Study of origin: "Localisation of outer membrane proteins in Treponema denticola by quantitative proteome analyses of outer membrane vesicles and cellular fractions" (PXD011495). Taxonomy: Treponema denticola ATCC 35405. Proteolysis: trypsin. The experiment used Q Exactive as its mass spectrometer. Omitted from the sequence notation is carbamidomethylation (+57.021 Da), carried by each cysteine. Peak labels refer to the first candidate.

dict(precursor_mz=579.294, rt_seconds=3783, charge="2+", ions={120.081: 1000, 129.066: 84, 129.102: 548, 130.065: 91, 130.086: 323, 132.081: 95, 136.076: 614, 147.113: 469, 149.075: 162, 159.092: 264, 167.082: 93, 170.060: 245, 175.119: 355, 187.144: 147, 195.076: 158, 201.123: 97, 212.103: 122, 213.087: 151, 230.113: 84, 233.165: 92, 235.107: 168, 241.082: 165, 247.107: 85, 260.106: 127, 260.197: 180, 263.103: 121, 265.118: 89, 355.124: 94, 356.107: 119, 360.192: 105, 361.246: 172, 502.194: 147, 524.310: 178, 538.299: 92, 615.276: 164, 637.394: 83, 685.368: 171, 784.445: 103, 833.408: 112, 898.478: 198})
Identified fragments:
y1 +R: 175.119
y4 +YSL: 538.299
y5 +F: 685.368
y7 +NV: 898.478
b2 +MQ: 260.106
immonium F: 120.081
immonium Y: 136.076
Possible identities:
1) MQNVFYSLR, probability 99%
Modified residues: none
Formula: C52H80N14O14S
Calculated monoisotopic mass: 1156.5699 Da
Explained intensity: 33%
Cleavages seen: 4 of 8
Source protein: Bifunctional NAD(P)H-hydrate repair enzyme (nnrE, Q73MY6)
Location: 1-9
Protein's organism: Treponema denticola
Stretches of unproven order: M1-Q2, N3-V4, Y6-L8